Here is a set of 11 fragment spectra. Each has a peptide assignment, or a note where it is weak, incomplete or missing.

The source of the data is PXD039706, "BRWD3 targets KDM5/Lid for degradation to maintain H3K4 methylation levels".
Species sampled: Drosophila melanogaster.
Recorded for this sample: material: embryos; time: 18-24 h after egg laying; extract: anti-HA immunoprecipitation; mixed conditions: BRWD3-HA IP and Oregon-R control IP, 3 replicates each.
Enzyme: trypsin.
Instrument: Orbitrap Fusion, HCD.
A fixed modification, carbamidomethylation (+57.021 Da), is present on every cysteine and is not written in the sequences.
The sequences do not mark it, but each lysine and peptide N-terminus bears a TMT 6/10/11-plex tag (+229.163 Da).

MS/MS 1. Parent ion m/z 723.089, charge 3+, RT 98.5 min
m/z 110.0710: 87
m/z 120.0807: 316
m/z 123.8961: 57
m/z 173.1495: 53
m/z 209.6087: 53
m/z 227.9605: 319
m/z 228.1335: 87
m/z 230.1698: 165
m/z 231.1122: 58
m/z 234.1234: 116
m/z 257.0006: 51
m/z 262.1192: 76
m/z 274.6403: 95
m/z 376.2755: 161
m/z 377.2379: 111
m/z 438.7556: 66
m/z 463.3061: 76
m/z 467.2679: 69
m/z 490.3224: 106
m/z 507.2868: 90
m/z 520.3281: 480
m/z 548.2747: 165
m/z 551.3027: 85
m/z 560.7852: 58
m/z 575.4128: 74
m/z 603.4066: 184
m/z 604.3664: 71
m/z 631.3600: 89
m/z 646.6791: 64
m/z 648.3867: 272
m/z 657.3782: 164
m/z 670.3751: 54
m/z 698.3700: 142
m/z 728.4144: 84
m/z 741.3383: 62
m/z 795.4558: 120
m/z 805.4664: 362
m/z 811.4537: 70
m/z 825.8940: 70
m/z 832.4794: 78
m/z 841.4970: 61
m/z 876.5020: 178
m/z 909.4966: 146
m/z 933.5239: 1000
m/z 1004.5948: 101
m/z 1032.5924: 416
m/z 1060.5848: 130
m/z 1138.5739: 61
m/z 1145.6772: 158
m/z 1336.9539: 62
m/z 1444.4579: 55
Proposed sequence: FLLSDAGVLLNFQGSK (confidence 99%)
Assignments: 933.5239: b7, 520.3281: y3, 1032.5924: b8, 805.4664: b5, 120.0807: immonium F, 648.3867: y4, 603.4066: b3, 876.5020: b6, 230.1698: tag ion, 376.2755: y1, 1145.6772: b9, 909.4966: y6, 795.4558: y5, 234.1234: internal NF-CO, 377.2379: b1, 490.3224: b2, 1004.5948: a8, 631.3600: y4-NH3, 228.1335: internal LN, 262.1192: internal NF, 463.3061: y2, 575.4128: a3

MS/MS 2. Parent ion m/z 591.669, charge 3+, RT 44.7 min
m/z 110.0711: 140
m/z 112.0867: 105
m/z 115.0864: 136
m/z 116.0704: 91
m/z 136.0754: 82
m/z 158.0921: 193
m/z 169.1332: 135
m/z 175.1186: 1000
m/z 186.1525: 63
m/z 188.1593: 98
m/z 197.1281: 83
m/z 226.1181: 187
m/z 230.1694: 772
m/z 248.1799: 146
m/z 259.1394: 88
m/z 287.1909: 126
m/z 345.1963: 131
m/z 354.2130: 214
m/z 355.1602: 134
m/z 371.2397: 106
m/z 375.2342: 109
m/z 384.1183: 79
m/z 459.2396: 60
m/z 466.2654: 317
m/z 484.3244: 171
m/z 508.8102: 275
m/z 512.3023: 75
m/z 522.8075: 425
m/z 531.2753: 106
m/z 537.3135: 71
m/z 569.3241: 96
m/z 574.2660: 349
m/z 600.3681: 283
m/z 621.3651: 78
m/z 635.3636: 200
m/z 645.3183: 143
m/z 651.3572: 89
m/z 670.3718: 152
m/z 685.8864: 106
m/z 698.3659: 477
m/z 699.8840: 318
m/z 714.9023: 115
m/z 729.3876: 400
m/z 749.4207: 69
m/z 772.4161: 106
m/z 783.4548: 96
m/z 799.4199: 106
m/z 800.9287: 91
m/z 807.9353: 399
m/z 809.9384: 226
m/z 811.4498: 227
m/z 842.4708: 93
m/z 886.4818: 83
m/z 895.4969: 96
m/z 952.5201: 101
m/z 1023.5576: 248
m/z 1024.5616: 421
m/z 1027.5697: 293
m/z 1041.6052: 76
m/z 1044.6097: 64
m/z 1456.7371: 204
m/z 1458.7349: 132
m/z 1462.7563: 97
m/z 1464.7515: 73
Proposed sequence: DNDKLPQEVTR (confidence 99%)
Assignments: 175.1186: y1, 230.1694: tag ion, 522.8075: b5++, 729.3876: y6, 574.2660: b3, 699.8840: b8++, 466.2654: b4++, 600.3681: y8++, 635.3636: b7++, 158.0921: y1-NH3, 355.1602: internal PQE, 345.1963: b1, 714.9023: y10++, 375.2342: y3, 112.0867: immonium R-NH3, 842.4708: y7, 259.1394: y2-NH3, 749.4207: b9++, 1044.6097: b5, 459.2396: b2

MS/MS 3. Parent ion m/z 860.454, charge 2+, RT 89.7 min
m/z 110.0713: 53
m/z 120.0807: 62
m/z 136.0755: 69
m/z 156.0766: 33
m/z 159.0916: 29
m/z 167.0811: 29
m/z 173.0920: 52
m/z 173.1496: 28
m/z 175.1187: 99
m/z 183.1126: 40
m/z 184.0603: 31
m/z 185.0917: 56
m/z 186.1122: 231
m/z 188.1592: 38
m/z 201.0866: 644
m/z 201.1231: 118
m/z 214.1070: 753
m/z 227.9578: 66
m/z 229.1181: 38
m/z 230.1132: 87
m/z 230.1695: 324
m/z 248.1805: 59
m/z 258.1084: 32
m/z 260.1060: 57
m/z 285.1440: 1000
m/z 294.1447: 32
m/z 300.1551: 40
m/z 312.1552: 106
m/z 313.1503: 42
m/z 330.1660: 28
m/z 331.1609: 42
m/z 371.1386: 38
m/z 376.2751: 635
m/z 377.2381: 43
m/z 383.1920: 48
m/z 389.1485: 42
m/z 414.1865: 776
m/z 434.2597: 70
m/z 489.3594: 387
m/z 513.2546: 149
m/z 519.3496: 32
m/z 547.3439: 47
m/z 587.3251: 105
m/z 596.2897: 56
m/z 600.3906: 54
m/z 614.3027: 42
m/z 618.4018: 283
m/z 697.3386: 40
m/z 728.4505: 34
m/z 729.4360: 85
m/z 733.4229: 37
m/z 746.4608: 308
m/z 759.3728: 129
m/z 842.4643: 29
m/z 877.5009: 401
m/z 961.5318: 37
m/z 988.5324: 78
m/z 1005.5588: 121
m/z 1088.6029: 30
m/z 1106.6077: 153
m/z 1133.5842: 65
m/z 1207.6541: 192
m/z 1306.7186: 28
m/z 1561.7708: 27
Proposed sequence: FGLWLDGDLNQGR (confidence 90%)
Assignments: 230.1695: tag ion, 759.3728: y7, 587.3251: y5, 175.1187: y1, 434.2597: b2, 1133.5842: b8, 120.0807: immonium F, 547.3439: b3, 377.2381: b1, 733.4229: b4, 961.5318: b6, 519.3496: a3, 159.0916: immonium W

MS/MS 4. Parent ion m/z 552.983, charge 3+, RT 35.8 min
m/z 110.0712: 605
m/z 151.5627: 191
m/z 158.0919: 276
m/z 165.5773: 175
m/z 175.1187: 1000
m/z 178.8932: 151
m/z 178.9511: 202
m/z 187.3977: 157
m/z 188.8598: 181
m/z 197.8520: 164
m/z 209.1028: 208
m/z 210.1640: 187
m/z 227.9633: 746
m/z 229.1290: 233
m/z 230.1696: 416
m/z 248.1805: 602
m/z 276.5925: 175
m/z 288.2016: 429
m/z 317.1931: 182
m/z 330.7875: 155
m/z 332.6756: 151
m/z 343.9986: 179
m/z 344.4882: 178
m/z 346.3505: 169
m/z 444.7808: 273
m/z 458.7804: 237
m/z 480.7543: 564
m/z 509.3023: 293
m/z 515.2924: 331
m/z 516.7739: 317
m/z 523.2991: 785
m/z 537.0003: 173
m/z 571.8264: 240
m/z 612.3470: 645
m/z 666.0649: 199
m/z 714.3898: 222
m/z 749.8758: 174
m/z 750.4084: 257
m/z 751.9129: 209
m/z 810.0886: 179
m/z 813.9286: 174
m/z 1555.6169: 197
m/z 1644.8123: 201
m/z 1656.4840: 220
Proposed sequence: KAEEEPPTAAR (confidence 99%)
Assignments: 175.1187: y1, 523.2991: b5++, 612.3470: y6, 230.1696: tag ion, 515.2924: y5, 158.0919: y1-NH3, 571.8264: b6++, 458.7804: b4++, 229.1290: y2-NH3, 317.1931: y3

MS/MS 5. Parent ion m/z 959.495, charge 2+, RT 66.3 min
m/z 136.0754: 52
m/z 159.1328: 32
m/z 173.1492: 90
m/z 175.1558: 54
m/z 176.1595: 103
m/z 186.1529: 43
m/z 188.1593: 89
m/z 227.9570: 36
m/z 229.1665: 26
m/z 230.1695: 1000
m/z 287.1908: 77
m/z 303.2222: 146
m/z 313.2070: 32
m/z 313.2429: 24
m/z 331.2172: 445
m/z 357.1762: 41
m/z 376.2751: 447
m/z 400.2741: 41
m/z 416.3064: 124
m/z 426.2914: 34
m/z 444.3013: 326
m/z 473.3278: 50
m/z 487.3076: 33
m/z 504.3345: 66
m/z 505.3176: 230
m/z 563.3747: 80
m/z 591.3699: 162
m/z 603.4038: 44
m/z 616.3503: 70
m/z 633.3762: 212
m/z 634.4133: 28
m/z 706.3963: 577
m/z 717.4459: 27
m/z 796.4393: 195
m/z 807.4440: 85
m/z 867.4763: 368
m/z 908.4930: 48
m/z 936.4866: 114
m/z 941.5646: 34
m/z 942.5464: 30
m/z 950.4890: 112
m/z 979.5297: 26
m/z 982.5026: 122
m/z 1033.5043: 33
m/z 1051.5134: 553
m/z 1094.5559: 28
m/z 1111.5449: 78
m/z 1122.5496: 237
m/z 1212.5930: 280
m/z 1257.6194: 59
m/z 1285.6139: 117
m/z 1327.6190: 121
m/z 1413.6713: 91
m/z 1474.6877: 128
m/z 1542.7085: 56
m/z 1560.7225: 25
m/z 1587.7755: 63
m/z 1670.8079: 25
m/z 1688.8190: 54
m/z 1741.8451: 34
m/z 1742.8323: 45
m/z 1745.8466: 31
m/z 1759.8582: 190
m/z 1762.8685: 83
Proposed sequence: TLFDTEDAYQEK (confidence 99%)
Assignments: 230.1695: tag ion, 706.3963: b4, 1051.5134: b7, 376.2751: y1, 331.2172: b1, 867.4763: y5, 444.3013: b2, 1212.5930: y8, 1122.5496: b8, 505.3176: y2, 633.3762: y3, 796.4393: y4, 591.3699: b3, 303.2222: a1, 1474.6877: y10, 416.3064: a2, 982.5026: y6, 1327.6190: y9, 1285.6139: b9, 936.4866: b6, 950.4890: parent-H2O++, 1413.6713: b10, 807.4440: b5, 563.3747: a3, 1111.5449: y7, 616.3503: y3-NH3, 1587.7755: y11, 1257.6194: a9, 1542.7085: b11, 136.0754: immonium Y, 908.4930: a6, 426.2914: b2-H2O, 1033.5043: b7-H2O, 487.3076: y2-H2O, 1094.5559: a8

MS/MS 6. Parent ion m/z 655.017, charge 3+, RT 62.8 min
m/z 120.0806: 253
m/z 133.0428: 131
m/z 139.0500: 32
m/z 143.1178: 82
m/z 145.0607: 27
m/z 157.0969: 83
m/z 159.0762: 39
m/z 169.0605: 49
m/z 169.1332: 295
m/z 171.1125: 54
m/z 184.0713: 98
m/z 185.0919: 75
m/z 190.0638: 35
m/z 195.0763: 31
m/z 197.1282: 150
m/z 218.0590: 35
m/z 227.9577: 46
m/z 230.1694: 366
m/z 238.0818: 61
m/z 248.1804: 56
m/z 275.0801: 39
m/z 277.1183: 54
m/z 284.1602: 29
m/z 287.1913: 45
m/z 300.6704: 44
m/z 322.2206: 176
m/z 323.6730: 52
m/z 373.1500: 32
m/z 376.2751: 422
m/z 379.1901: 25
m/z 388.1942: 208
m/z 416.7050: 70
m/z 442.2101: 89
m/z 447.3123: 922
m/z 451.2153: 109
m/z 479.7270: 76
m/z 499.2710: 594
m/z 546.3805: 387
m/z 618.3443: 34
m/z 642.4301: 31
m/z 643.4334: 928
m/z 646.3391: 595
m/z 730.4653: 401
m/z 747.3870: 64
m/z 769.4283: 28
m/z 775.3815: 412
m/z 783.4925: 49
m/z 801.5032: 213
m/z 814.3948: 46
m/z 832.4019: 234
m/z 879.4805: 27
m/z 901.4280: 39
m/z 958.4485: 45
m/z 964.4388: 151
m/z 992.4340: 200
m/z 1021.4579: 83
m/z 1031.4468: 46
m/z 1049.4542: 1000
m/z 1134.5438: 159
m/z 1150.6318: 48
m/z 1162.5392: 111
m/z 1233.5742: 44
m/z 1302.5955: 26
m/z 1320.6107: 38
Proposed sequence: GPDFEGCGLASPVAK (confidence 99%)
Assignments: 1049.4542: b8, 643.4334: y4, 447.3123: y2, 646.3391: b4, 499.2710: b3, 376.2751: y1, 775.3815: b5, 730.4653: y5, 546.3805: y3, 230.1694: tag ion, 169.1332: internal PV-CO, 120.0806: immonium F, 832.4019: b6, 801.5032: y6, 992.4340: b7, 322.2206: y4++, 1134.5438: a9, 964.4388: a7, 197.1282: internal PV, 133.0428: immonium C(cam), 1162.5392: b9, 157.0969: internal SP-CO, 1021.4579: a8, 143.1178: internal GL-CO, 185.0919: internal SP, 747.3870: a5, 277.1183: internal FE, 171.1125: internal GL, 783.4925: y6-H2O, 1031.4468: b8-H2O, 814.3948: b6-H2O, 287.1913: b1, 1233.5742: b10, 275.0801: internal GCG, 159.0762: internal AS, 1320.6107: b11, 218.0590: internal GC, 190.0638: internal GC-CO, 618.3443: a4, 284.1602: internal SPV, 1302.5955: b11-H2O

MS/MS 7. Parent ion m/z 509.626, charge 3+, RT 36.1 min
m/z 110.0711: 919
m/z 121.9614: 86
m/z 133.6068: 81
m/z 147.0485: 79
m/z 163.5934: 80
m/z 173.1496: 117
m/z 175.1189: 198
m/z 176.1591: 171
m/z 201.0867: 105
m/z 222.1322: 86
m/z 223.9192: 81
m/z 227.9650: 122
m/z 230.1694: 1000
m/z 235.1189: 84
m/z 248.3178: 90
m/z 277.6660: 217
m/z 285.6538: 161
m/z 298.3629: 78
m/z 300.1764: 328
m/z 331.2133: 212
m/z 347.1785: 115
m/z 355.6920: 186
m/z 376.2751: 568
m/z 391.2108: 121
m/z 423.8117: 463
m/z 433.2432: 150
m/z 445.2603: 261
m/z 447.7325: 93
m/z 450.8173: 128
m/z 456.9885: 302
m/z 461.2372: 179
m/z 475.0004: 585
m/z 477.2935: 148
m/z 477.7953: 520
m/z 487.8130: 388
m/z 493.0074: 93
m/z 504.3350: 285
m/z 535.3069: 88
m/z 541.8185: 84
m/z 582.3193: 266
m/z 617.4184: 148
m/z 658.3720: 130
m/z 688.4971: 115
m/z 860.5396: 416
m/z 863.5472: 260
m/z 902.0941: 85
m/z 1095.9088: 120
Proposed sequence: TNHQAEIQK (confidence 99%)
Assignments: 230.1694: tag ion, 110.0711: immonium H, 376.2751: y1, 504.3350: y2, 582.3193: b3, 445.2603: b2, 355.6920: b4++, 617.4184: y3, 391.2108: b5++, 347.1785: b4-NH3++

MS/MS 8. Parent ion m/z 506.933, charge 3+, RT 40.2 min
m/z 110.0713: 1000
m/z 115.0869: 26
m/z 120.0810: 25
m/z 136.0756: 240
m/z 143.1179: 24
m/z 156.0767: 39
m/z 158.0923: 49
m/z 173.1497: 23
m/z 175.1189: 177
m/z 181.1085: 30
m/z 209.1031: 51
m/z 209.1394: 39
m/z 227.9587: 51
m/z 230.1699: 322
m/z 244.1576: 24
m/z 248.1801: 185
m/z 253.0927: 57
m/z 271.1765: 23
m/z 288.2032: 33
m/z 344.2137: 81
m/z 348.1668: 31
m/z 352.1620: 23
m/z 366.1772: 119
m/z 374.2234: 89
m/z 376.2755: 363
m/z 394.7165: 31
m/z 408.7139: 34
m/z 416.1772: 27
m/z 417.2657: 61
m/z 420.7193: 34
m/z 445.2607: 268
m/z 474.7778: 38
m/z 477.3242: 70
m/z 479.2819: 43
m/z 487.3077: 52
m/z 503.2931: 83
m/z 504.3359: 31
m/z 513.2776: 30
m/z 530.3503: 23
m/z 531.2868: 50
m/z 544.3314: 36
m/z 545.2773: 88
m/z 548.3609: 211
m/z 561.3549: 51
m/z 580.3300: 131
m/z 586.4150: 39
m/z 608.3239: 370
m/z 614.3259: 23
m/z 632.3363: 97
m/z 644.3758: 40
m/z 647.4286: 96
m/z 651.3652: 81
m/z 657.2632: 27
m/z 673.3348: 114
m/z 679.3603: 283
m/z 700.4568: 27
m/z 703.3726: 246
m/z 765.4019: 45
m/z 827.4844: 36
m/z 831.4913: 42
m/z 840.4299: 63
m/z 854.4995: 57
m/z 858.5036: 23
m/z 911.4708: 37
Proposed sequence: GSAYAHAENTLR (confidence 99%)
Assignments: 110.0713: immonium H, 608.3239: b4, 230.1699: tag ion, 679.3603: b5, 445.2607: b3, 703.3726: y6, 136.0756: immonium Y, 175.1189: y1, 580.3300: a4, 632.3363: y5, 374.2234: b2, 503.2931: y4, 651.3652: a5, 840.4299: y7, 417.2657: a3, 209.1031: internal AH, 158.0923: y1-NH3, 911.4708: y8, 408.7139: b6++, 420.7193: y7++, 288.2032: y2, 181.1085: internal AH-CO, 416.1772: internal AENT, 614.3259: y5-H2O, 271.1765: y2-NH3

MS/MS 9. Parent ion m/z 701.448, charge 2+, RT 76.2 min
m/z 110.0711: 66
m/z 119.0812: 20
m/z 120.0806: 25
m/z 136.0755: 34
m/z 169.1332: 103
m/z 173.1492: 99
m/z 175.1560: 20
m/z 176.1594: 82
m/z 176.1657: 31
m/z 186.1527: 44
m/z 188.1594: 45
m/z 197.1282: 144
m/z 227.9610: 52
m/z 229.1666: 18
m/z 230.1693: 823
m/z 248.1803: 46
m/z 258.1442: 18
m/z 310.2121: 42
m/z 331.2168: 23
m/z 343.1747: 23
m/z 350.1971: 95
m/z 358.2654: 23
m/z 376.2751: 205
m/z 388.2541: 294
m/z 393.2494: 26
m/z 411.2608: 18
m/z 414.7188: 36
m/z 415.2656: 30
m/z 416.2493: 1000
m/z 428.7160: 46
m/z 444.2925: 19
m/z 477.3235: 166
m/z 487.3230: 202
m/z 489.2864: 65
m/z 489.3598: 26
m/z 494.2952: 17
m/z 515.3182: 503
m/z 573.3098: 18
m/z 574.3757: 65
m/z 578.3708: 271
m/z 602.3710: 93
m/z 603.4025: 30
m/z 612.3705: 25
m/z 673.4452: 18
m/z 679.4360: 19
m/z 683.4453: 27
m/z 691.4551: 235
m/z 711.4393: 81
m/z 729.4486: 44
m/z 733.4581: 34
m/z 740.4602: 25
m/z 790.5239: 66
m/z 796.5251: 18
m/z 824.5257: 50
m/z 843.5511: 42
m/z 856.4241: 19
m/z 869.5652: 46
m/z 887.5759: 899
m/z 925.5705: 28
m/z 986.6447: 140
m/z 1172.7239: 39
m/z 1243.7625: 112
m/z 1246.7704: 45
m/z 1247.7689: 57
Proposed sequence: WVPVLTTK (confidence 99%)
Assignments: 416.2493: b1, 887.5759: y6, 230.1693: tag ion, 515.3182: b2, 388.2541: a1, 578.3708: y3, 691.4551: y4, 376.2751: y1, 487.3230: a2, 477.3235: y2, 197.1282: internal VP, 986.6447: y7, 169.1332: internal VP-CO, 711.4393: b4, 790.5239: y5, 824.5257: b5, 869.5652: y6-H2O, 310.2121: internal PVL, 925.5705: b6, 683.4453: a4, 612.3705: b3, 358.2654: y1-H2O, 444.2925: y6++, 673.4452: y4-H2O, 796.5251: a5, 411.2608: internal PVLT

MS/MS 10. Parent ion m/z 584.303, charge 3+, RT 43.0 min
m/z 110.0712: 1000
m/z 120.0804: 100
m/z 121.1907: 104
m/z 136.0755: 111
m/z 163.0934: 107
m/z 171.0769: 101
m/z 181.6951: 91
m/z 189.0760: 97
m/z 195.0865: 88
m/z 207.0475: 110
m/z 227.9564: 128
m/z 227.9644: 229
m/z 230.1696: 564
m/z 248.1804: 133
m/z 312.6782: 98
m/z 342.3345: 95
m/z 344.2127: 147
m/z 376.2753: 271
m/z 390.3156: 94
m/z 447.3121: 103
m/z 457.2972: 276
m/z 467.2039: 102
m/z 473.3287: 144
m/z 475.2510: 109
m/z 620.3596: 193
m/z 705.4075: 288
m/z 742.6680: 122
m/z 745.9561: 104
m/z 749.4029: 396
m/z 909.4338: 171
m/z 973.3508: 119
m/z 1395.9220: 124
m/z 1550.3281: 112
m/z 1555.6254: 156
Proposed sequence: NLYECHGTNGK (confidence 99%)
Assignments: 110.0712: immonium H, 230.1696: tag ion, 749.4029: b4, 705.4075: y5, 457.2972: b2, 376.2753: y1, 620.3596: b3, 909.4338: b5, 344.2127: b1, 136.0755: immonium Y, 195.0865: internal HG

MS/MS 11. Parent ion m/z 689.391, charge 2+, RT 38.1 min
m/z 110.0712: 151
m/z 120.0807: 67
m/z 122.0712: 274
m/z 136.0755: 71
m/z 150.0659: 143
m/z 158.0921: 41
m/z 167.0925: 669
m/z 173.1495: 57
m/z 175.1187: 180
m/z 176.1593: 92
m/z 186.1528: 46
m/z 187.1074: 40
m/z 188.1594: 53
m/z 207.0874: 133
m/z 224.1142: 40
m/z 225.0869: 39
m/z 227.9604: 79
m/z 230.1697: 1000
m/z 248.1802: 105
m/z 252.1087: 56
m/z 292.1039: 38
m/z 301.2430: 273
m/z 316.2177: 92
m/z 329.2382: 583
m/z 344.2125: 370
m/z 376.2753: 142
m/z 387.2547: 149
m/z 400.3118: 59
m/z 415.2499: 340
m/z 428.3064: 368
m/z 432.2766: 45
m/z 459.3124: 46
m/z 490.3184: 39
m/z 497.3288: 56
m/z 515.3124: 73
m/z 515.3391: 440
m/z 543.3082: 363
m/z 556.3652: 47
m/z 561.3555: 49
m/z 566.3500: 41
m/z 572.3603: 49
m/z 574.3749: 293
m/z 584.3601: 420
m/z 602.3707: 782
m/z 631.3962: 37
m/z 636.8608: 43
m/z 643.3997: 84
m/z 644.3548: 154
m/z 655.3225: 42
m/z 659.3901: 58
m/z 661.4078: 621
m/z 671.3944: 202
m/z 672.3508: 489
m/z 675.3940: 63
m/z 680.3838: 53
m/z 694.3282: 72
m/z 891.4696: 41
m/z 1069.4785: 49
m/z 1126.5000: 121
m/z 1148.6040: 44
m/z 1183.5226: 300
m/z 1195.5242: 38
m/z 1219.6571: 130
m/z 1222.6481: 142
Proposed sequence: GSLSEGQNK (confidence 70%)
Assignments: 230.1697: tag ion, 376.2753: y1, 675.3940: y4, 680.3838: parent-H2O++, 459.3124: a3, 891.4696: y6, 490.3184: y2